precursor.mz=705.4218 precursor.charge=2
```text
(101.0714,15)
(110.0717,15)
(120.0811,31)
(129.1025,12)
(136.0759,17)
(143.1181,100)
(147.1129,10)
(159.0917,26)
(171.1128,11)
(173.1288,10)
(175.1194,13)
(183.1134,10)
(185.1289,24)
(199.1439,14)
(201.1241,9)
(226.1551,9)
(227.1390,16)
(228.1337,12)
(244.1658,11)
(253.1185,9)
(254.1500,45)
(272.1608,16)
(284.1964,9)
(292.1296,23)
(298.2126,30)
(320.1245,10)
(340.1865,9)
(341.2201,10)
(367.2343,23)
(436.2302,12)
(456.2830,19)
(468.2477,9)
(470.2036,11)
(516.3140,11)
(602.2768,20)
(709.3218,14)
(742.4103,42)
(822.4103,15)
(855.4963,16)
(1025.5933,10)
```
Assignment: [Carbamidomethyl]-LTLAVLPELQQK - good, 90%
Modified residues: carbamidomethylation on the N-terminus
Elemental formula: C64H112N16O19
Monoisotopic mass: 1408.8290 Da
Mass error: +0.1 ppm
Bonds covered: 8 of 11
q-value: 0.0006
Source protein: DNA mismatch repair protein MutS (mutS, A0A177N5R6)
Observed mass: 1408.829 Da
Order not shown by the fragments: P7-E8, L9-Q11
Explained peaks: [(101.0714, "imm. Q"), (129.1025, "y1-H2O"), (143.1181, "a1"), (147.1129, "y1"), (171.1128, "b1"), (185.1289, "int. LA"), (244.1658, "a2"), (254.1500, "b2-H2O"), (272.1608, "b2"), (284.1964, "int. LAV"), (340.1865, "int. LPE"), (367.2343, "b3-H2O"), (456.2830, "b4"), (468.2477, "int. PELQ"), (516.3140, "y4"), (742.4103, "y6"), (855.4963, "y7"), (1025.5933, "y9")]

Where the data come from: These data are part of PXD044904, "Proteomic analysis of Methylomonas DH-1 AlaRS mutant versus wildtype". Source organism: Methylomonas sp. Conditions of this sample: strain: DH-1; material: cells; medium: nitrate mineral salts medium with 20% methane. The protein sample was treated with trypsin for digestion. Which instrument and fragmentation? Q Exactive Plus and HCD.